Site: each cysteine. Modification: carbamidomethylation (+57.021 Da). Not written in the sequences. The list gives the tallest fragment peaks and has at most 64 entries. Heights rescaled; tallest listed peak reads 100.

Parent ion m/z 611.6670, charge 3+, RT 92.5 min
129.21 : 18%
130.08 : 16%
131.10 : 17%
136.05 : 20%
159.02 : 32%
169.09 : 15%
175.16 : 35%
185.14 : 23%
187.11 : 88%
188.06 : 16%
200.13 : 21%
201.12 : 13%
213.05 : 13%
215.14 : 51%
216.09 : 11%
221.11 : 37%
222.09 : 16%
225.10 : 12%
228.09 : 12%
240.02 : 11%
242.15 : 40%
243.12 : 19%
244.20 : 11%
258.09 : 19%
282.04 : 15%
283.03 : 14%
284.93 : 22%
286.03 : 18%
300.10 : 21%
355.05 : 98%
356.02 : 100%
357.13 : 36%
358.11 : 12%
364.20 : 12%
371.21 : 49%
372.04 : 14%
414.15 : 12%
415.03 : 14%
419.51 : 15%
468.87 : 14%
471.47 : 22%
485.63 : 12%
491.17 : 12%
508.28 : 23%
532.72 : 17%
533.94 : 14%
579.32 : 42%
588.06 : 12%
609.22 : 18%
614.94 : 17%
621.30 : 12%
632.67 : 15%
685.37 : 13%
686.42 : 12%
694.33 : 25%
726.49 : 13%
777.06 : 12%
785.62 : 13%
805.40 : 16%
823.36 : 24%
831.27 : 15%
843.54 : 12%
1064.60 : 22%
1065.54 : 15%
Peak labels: 175.16 y1; 187.11 a2; 215.14 b2; 371.21 y3; 372.04 y3 iso1; 468.87 y8^2; 508.28 y4; 532.72 y10^2; 579.32 y5; 694.33 y6; 805.40 y7-18; 823.36 y7; 1064.60 y10; 1065.54 y10 iso1
Suggested sequence: TLIQLAEGALEDAHPVR - near certain
Elemental formula: C80H133N23O26; Monoisotopic mass: 1831.9792 Da; Precursor mass error: -0.0 ppm; Explained intensity: 30%; Backbone bonds with an ion: 9 of 16; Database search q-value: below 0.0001; Order taken from the database: T1-L2, I3-E7, G8-A9, P15-V16

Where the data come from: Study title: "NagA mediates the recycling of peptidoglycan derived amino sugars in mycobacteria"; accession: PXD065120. The sample under study is from Mycolicibacterium smegmatis. Sample details: material: whole cells; medium: Middlebrook 7H9; time: mid-exponential phase (OD600 0.8); genotype: nagA deletion mutant. The digest was prepared with trypsin. For these measurements the instrument was Orbitrap Fusion. Fragment masses are of low resolution, good to about 0.5 m/z.